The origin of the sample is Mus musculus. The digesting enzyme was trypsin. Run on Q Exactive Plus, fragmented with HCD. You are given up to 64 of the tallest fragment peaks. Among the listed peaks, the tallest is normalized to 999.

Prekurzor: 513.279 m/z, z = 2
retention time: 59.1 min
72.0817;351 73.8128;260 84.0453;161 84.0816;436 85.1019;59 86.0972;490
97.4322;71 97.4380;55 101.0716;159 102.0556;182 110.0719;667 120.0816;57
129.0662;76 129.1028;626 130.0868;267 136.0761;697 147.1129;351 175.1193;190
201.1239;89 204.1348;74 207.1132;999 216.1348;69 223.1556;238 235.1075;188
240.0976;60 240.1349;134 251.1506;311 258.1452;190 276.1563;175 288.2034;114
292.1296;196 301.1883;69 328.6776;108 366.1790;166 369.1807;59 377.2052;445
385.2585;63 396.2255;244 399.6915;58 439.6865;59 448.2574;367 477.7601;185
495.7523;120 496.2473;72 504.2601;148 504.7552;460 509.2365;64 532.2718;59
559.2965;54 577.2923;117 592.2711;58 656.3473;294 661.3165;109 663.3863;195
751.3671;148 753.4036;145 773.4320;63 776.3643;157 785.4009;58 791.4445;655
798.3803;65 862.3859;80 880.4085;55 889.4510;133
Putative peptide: AYGASKPFGK (99%)
Modified residues: none
Formula: C48H72N12O13
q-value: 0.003
Taxon: Mus musculus
Neutral mass: 1024.543 Da
Fragment ions:
m/z 147.11: y1
m/z 204.13: y2
m/z 448.26: y4
m/z 663.39: y6
m/z 791.44: y8
m/z 396.23: y8^2
m/z 477.76: y9^2
m/z 235.11: b2
m/z 292.13: b3
m/z 129.10: y1-H2O
m/z 130.09: y1-NH3
m/z 773.43: y8-H2O
m/z 207.11: a2
m/z 84.08: immonium K-NH3
m/z 120.08: immonium F
m/z 136.08: immonium Y